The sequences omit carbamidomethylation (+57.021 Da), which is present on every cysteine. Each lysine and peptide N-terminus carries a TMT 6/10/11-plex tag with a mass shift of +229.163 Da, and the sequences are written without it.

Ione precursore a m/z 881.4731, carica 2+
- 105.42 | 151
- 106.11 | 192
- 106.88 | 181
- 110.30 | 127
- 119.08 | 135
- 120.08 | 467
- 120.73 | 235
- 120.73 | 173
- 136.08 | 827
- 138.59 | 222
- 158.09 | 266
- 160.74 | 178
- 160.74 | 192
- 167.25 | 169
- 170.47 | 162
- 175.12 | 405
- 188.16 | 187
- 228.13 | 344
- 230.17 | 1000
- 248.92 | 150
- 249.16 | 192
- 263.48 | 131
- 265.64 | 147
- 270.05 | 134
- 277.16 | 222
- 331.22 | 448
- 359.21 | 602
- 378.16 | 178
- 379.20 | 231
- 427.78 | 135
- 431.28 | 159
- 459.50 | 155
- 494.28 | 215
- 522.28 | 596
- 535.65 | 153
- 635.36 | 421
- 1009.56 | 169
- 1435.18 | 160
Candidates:
  EYLLNFIASSGYR (90%)
Precursor mass error: +0.9 ppm | Matched intensity: 60% | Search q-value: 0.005 | Source protein: mRNA-capping enzyme (mRNA-cap, Q9VY44) | Position in protein: 595-607 | Species: Drosophila melanogaster
Assignments:
m/z 120.08: imm(F)
m/z 136.08: imm(Y)
m/z 158.09: y1-NH3
m/z 175.12: y1
m/z 228.13: internal LN
m/z 230.17: intact tag
m/z 249.16: internal YL-CO
m/z 277.16: internal YL
m/z 331.22: a1
m/z 359.21: b1
m/z 494.28: a2
m/z 522.28: b2
m/z 635.36: b3
m/z 1009.56: b6

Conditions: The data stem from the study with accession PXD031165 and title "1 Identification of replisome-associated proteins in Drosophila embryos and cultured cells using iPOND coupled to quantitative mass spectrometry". Species of origin: Drosophila melanogaster. Sample details: material: whole embryos; time: 3-5 h after egg laying (post-MZT); extract: iPOND streptavidin pull-down of EdU-labelled nascent chromatin; multiplexed conditions: EdU pulse and thymidine chase replicates. The enzyme used for digestion was trypsin. Fragmentation used: HCD.